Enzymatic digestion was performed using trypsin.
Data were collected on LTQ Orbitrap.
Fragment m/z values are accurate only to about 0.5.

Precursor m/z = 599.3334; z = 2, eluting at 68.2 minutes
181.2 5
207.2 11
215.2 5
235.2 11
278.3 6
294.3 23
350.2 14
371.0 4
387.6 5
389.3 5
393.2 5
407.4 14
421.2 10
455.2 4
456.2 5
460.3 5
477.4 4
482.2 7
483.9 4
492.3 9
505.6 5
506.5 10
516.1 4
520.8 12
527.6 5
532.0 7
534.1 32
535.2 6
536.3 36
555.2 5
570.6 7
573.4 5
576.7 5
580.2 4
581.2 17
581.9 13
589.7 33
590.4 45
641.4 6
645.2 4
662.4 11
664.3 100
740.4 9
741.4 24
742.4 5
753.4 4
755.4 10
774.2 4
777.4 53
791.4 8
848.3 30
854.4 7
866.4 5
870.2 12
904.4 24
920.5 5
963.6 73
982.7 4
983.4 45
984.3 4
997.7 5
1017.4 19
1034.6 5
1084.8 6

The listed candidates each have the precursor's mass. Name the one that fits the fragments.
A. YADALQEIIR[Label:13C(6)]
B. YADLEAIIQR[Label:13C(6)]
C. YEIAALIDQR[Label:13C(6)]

Best fit: A
Matched b and y fragment ions: 19 for A, 9 for B and 5 for C.

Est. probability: 99%
What each peak is: 181.2 -> y1 | 294.3 -> y2 | 407.4 -> y3 | 536.3 -> y4 | 664.3 -> y5 | 777.4 -> y6 | 848.3 -> y7 | 963.6 -> y8 | 482.2 -> y8²⁺ | 1034.6 -> y9 | 235.2 -> b2 | 350.2 -> b3 | 421.2 -> b4 | 534.1 -> b5 | 662.4 -> b6 | 791.4 -> b7 | 904.4 -> b8 | 1017.4 -> b9 | 516.1 -> b5-H2O | 645.2 -> b6-NH3 | 774.2 -> b7-NH3 | 207.2 -> a2 | 393.2 -> a4 | 590.4 -> precursor-H2O²⁺ | 535.2 -> b5 M+1